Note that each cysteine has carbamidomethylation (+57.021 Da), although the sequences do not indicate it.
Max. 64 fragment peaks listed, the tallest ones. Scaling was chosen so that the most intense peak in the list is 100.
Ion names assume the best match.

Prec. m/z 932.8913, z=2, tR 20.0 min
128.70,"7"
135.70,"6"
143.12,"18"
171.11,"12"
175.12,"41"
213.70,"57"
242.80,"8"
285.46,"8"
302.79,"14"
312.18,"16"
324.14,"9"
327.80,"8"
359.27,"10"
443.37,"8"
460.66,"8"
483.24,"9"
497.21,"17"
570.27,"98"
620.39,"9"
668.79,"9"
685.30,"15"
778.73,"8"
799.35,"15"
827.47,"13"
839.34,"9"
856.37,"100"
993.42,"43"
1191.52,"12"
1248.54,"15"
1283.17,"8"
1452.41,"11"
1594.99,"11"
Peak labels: 143.12 = a2, 171.11 = b2, 175.12 = y1, 312.18 = y2, 483.24 = y4, 497.21 = y9++, 570.27 = y5, 685.30 = y6, 799.35 = y7, 839.34 = y8-NH3, 856.37 = y8, 993.42 = y9, 1191.52 = y11, 1248.54 = y12
Proposed sequence: GLDDESGPTHGNDSGNHR (very high)
Mods: none
Calculated mass: 1863.7732 Da
Mass error: -2.8 ppm
Intensity explained: 67%
Bonds covered: 11 of 17
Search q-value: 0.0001
Species: Saccharomyces cerevisiae
Order taken from the database: G1-L2, D3-S6, P8-T9, G15-N16

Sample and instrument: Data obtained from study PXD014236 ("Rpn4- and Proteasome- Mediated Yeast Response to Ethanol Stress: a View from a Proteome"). Material from Saccharomyces cerevisiae was analysed. Baker's yeast strains (wild type, RPN4 deletion, and reduced-proteasome PRE1 promoter mutant) were exposed briefly to ethanol. The proteomes were compared to see how the ubiquitin-proteasome system and Rpn4 shape the ethanol stress response. Cells lysed by sonication in ProteaseMAX, reduced, alkylated, trypsin digested, desalted on Oasis HLB. Nano LC C18 (120 min gradient) on Q Exactive HF, DDA top 15. The digestion used trypsin. Instrument of acquisition: Q Exactive HF.